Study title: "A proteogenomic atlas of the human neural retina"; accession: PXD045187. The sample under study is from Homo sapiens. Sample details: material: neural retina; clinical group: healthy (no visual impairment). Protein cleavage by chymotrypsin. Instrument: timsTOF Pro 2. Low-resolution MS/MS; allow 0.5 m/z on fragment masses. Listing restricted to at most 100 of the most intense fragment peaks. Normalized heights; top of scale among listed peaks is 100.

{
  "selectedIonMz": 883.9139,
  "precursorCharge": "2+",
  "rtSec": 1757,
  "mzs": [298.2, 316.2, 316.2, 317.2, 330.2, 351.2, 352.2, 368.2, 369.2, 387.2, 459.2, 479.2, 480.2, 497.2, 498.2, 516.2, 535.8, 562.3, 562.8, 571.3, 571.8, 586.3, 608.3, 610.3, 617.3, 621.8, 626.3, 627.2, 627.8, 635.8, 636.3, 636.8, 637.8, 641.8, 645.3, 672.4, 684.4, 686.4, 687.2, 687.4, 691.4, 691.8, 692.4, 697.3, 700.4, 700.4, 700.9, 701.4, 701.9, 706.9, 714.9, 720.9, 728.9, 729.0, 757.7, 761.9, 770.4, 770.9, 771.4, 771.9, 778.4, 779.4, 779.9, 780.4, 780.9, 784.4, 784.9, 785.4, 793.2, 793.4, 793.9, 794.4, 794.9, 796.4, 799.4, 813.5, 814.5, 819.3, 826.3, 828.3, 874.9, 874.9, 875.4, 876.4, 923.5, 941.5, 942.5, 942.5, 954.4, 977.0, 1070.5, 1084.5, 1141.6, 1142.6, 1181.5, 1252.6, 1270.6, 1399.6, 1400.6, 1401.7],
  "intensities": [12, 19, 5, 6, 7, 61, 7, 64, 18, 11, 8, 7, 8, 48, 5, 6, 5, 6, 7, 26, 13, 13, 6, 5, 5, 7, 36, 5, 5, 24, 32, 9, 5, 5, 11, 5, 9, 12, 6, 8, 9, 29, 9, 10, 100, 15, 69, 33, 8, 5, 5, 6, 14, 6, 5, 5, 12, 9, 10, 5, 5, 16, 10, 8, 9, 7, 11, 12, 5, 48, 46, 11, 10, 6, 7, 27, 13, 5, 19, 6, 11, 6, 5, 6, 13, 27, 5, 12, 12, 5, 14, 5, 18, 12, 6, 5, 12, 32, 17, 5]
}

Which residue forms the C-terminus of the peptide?
Tyrosine (Y).

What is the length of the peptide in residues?
The peptide has 15 residues.

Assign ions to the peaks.
368.2 is y2 +WY, 497.2 is y3 +E, 626.3 is y4 +E, 697.3 is y5 +A, 826.3 is y6 +E, 954.4 is y7 +Q, 1181.5 is y9 +NL, 316.2 is b3 +ESV, 387.2 is b4 +A, 586.3 is b6 +AK, 700.4 is b7 +N, 813.5 is b8 +L, 941.5 is b9 +Q, 1070.5 is b10 +E, 1141.6 is b11 +A, 571.3 is b11++, 1270.6 is b12 +E, 635.8 is b12++, 1399.6 is b13 +E, 793.4 is b14++ +W, 479.2 is y3-H2O, 480.2 is y3-NH3, 608.3 is y4-H2O, 298.2 is b3-H2O, 796.4 is b8-NH3, 923.5 is b9-H2O, 1252.6 is b12-H2O, 672.4 is a7, 351.2 is b7++ or y2-NH3, 874.9 is p-H2O++, 498.2 is y3 M+1, 627.2 is y4 M+1, 814.5 is b8 M+1, 942.5 is b9 M+1, 1142.6 is b11 M+1, 1400.6 is b13 M+1

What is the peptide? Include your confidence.
ESVAAKNLQEAEEWY
Reliability: firm

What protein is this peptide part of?
Vimentin (VIM, P08670), residues 277 to 291.

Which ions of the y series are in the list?
y2, y3, y4, y5, y6, y7 and y9.

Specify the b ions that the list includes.
b3, b4, b6, b7, b8, b9, b10, b11, b12, b13 and b14.

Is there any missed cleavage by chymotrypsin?
The sequence shows 2: after L8 and W14.